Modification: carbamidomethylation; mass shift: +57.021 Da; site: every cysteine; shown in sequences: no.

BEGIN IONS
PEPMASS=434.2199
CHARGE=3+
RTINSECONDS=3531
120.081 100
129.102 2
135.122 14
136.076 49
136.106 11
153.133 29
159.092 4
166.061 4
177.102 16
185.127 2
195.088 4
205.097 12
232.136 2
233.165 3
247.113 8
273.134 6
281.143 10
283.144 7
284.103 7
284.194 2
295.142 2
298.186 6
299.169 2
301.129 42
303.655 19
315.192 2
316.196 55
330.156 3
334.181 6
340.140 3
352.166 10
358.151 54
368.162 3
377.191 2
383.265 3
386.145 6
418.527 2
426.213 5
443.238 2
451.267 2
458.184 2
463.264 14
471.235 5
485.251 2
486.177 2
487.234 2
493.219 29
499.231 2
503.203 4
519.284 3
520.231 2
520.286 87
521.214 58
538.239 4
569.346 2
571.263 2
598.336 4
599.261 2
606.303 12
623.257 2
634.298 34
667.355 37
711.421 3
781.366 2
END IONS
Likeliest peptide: YHGYIFGFYK[Label:13C(6)]
Chance of being right: 0.99
Mods: a heavy SILAC label on K10
Formula: C61[13C]6H83N13O14
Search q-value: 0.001
Species: Homo sapiens
Precursor neutral mass: 1299.638 Da
Stretches of unproven order: Y1-H2
Interpreted peaks: immonium F at 120.08, y1-H2O at 135.12, immonium Y at 136.08, y1-NH3 at 136.11, y1 at 153.13, int. FG-CO at 177.10, int. HG at 195.09, int. FG at 205.10, y3^2+ at 232.14, a2 at 273.13, y2-H2O at 298.19, y2-NH3 at 299.17, b2 at 301.13, y2 at 316.20, a3 at 330.16, y5^2+ at 334.18, b3-H2O at 340.14, int. FGF at 352.17, b3 at 358.15, int. GFY at 368.16, y3 at 463.26, int. HGYI at 471.24, a4 at 493.22, b4-H2O at 503.20, y4 at 520.29, b4 at 521.21, a5 at 606.30, b5 at 634.30, y5 at 667.36, b6 at 781.37

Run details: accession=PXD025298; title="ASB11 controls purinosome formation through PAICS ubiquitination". Source organism: Homo sapiens. The digest was prepared with trypsin. Acquired with HCD fragmentation.